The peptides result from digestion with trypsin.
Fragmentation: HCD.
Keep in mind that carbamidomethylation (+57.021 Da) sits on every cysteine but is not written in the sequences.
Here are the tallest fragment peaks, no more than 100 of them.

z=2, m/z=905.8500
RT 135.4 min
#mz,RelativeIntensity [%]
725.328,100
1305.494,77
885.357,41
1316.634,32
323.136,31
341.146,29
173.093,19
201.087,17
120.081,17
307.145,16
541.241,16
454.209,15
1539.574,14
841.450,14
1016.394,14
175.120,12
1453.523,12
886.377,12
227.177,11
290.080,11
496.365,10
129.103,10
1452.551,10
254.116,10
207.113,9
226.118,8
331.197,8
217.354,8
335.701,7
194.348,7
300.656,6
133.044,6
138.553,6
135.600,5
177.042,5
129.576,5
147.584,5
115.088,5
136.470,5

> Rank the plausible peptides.
EAASFCEMCPSSFCK (firm, 99%)

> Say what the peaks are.
F immonium	120.08
y1-H2O+	129.10
C(cam) immonium	133.04
a2+	173.09
b2+	201.09
b3-H2O+	254.12
internal-CE	290.08
y2+	307.15
b4-H2O+	341.15
y3+	454.21
y4+	541.24
y6+	725.33
y7+	885.36
y8+	1016.39
y10+	1305.49
y11+	1452.55
y12+	1539.57

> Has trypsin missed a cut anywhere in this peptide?
None present.